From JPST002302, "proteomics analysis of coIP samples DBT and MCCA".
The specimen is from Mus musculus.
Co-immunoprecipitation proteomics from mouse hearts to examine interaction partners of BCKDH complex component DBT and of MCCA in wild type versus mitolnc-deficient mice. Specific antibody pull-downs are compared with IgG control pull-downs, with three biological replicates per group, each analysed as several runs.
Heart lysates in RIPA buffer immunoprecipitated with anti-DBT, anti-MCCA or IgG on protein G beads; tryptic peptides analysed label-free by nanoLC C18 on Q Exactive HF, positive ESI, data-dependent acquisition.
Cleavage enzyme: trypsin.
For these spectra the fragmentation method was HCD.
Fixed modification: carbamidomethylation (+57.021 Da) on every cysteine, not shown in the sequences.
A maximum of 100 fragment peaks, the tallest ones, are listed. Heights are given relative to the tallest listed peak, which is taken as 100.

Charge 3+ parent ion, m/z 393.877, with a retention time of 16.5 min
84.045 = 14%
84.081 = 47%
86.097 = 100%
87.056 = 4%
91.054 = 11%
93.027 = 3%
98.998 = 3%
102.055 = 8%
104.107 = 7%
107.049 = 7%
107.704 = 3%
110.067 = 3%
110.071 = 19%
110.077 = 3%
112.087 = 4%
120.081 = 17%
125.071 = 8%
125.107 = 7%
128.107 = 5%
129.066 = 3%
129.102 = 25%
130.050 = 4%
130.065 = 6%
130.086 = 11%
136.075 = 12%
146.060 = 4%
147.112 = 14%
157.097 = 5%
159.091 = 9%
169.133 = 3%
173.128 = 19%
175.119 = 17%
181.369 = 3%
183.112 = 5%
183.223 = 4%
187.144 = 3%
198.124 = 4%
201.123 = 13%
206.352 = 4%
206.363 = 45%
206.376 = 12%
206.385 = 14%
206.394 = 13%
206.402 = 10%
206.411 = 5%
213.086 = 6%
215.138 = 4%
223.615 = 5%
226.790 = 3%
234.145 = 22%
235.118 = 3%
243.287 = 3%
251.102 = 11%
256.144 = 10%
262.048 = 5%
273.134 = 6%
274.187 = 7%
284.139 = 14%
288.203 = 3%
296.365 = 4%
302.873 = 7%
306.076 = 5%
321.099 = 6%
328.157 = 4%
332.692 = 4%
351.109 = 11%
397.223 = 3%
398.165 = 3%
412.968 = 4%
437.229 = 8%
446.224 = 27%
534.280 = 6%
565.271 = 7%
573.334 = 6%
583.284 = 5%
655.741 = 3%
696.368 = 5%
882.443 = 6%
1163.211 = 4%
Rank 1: LSPWIHPDSK, high, 99%
Calculated monoisotopic mass: 1178.6084 Da; Share of listed intensity explained: 46%; Bonds covered: 7 of 9; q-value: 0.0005; Protein: Protein arginine N-methyltransferase 5 (Prmt5, Q8CIG8); Organism: Mus musculus; Neutral mass: 1178.609 Da; Order not shown by the fragments: L1-S2, P7-D8
Interpreted peaks: immonium K-NH3 at 84.08, immonium L/I at 86.10, immonium H at 110.07, y1-H2O at 129.10, y1-NH3 at 130.09, y1 at 147.11, immonium W at 159.09, a2 at 173.13, b2-H2O at 183.11, b2 at 201.12, y4^2 at 223.62, y2 at 234.15, internal PWI at 397.22, internal WIH at 437.23, y4 at 446.22, internal PWIH at 534.28, y5-H2O at 565.27, y5 at 583.28, y6 at 696.37, y7 at 882.44